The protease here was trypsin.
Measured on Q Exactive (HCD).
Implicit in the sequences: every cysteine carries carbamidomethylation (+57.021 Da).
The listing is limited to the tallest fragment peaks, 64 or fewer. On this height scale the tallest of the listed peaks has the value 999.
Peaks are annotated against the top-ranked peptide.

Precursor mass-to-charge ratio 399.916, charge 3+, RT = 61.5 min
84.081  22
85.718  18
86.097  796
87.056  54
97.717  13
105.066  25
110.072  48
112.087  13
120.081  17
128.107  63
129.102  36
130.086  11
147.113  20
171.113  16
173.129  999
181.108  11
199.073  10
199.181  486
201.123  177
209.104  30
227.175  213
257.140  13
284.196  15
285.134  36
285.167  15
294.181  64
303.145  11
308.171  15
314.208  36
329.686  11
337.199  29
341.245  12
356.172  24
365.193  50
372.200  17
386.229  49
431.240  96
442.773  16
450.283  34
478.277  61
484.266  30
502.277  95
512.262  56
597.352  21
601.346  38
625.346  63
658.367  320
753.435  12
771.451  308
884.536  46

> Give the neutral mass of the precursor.
Taking the proton mass 1.00728 off the m/z and then multiplying by 3 gives 1196.726 Da.

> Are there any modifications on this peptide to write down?
No, there is none to report.

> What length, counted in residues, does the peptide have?
Its length is 11 residues.

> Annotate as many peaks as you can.
m/z 147.113: y1
m/z 294.181: y2
m/z 431.240: y3
m/z 502.277: y4
m/z 601.346: y5
m/z 658.367: y6
m/z 329.686: y6^2+
m/z 771.451: y7
m/z 386.229: y7^2+
m/z 884.536: y8
m/z 442.773: y8^2+
m/z 201.123: b2
m/z 314.208: b3
m/z 129.102: y1-H2O
m/z 130.086: y1-NH3
m/z 484.266: y4-H2O
m/z 173.129: a2
m/z 171.113: int LG
m/z 181.108: int AH-CO
m/z 199.181: int IL-CO
m/z 209.104: int AH
m/z 227.175: int IL
m/z 257.140: int HF-CO
m/z 284.196: int LLG
m/z 285.134: int HF
m/z 308.171: int VAH
m/z 356.172: int AHF
m/z 365.193: int GVAH
m/z 84.081: imm K-NH3
m/z 86.097: imm L/I
m/z 110.072: imm H
m/z 120.081: imm F

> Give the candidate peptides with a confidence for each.
SILLLGVAHFK [99%]

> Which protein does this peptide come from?
Pigment epithelium-derived factor (SERPINF1, P36955), residues 204 to 214.

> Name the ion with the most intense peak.
Ion: a2. m/z: 173.129. Corresponds to the first 2 residues (SI), charge 1+, minus CO.